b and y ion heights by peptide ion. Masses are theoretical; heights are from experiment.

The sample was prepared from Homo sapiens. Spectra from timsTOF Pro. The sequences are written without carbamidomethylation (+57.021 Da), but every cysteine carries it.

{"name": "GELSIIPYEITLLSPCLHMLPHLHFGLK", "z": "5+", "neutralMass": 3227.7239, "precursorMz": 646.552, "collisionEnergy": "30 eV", "peaks": {"387.187": [157, "b4"], "464.287": [167, "y4"], "500.271": [869, "b5"], "601.346": [281, "y5"], "613.356": [589, "b6"], "665.366": [583, "y11^2"], "714.430": [286, "y6"], "850.450": [356, "y14^2"], "851.489": [330, "y7"], "873.472": [54, "b8"], "893.966": [232, "y15^2"], "948.541": [745, "y8"], "950.508": [999, "y16^2"], "1002.514": [351, "b9"], "1007.050": [356, "y17^2"], "1057.574": [49, "y18^2"], "1061.625": [351, "y9"], "1115.598": [97, "b10"], "1178.637": [454, "y20^2"]}}

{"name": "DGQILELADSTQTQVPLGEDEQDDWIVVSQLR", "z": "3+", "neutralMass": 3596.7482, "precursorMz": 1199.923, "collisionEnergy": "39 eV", "peaks": {"503.294": [672, "y4"], "527.282": [542, "b5"], "602.362": [939, "y5"], "656.325": [525, "b6"], "701.430": [999, "y6"], "814.515": [887, "y7"], "955.473": [517, "b9"], "999.992": [448, "y17^2"], "1049.526": [896, "y18^2"], "1113.556": [551, "y19^2"]}}

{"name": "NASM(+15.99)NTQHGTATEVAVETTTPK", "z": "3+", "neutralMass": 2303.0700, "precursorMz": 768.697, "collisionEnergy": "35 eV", "peaks": {"345.213": [875, "y3"], "473.266": [999, "y9^2"], "547.309": [561, "y5"], "676.351": [771, "y6"], "680.283": [490, "b13^2"], "729.818": [483, "b14^2"], "775.420": [372, "y7"], "846.457": [496, "y8"], "879.392": [483, "b17^2"], "942.969": [588, "y18^2"], "945.525": [594, "y9"], "1058.432": [398, "b10"], "1060.002": [575, "y20^2"], "1074.568": [131, "y10"], "1095.521": [685, "y21^2"], "1129.469": [366, "b11"]}}